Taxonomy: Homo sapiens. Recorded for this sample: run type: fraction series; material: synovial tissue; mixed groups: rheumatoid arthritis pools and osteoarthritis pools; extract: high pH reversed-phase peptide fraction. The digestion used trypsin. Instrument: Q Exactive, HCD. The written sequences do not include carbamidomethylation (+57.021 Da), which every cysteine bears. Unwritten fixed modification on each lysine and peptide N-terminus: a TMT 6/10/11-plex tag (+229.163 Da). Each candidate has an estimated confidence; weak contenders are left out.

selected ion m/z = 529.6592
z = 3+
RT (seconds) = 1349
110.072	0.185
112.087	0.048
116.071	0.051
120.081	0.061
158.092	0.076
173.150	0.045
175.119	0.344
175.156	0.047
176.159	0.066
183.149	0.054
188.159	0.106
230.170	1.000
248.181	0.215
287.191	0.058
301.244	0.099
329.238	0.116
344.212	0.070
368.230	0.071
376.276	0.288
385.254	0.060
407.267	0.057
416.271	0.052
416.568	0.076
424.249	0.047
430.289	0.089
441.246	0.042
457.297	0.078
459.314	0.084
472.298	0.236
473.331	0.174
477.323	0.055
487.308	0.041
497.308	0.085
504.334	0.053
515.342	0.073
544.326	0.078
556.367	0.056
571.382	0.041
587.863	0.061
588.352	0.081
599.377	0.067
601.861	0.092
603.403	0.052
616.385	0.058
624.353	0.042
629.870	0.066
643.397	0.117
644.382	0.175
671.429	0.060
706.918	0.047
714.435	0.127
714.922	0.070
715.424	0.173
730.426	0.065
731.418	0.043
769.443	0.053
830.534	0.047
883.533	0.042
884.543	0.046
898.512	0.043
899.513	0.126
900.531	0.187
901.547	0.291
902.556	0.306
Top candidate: VTVDSNKPIR [near certain, 99%]
Modifications: only the fixed ones; Bonds covered: 6 of 9; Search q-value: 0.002; Protein's organism: Homo sapiens; Neutral mass: 1585.956 Da; Peptide ends: one end was not made by the enzyme
Explained peaks:
ion	m/z
R-NH3 immonium	112.087
y1-NH3	158.092
y1	175.119
intact tag	230.170
a1	301.244
b1	329.238
y3-NH3	368.230
y3	385.254
b2	430.289
y6^2+	472.298
b7^2+	601.861
a4	616.385
y9^2+	629.870
b4	644.382
b5	731.418